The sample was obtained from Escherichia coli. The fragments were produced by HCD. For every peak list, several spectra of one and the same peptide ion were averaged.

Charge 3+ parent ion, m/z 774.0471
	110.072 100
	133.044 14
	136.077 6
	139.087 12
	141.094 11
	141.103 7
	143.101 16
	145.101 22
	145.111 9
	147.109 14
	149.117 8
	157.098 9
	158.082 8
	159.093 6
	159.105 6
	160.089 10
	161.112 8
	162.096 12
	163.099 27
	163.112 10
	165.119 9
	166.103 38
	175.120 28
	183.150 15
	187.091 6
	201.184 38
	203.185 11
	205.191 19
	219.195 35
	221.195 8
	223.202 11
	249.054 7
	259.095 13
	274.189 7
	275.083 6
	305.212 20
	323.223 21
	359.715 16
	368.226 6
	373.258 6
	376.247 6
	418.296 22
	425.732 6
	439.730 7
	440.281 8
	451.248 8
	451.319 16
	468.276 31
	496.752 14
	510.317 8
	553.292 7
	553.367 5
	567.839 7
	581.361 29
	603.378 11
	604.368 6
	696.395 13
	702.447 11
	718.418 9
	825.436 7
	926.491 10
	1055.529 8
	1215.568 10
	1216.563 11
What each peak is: [(175.120, "y1"), (274.189, "y2"), (373.258, "y3"), (510.317, "y4"), (696.395, "y5"), (825.436, "y6"), (926.491, "y7"), (1055.529, "y8"), (1215.568, "y9"), (468.276, "b1"), (581.361, "b2"), (718.418, "b3"), (359.715, "b3(2+)"), (439.730, "b4(2+)"), (496.752, "b5(2+)"), (553.292, "b6(2+)"), (440.281, "a1"), (553.367, "a2"), (110.072, "H immonium"), (133.044, "C(cam) immonium"), (136.077, "Y immonium"), (159.093, "W immonium"), (305.212, "cleaved tag"), (1216.563, "y9 iso1")]
Candidates: {"(+304.21)-YLHC(+57.02)NLC(+57.02)ETEWHVVR": "near certain, 99%"}
Mods: an iTRAQ 8-plex tag on the N-terminus, carbamidomethylation on C4 and carbamidomethylation on C7
Elemental formula: C95[13C]7H154N29[15N]O28S2
Calculated mass: 2319.1195 Da
Matched intensity: 42%
Bond coverage: 14 of 14
From protein: Protein FdhE (fdhE, P13024)
Organism: Escherichia coli
Residues whose order the peaks leave open: none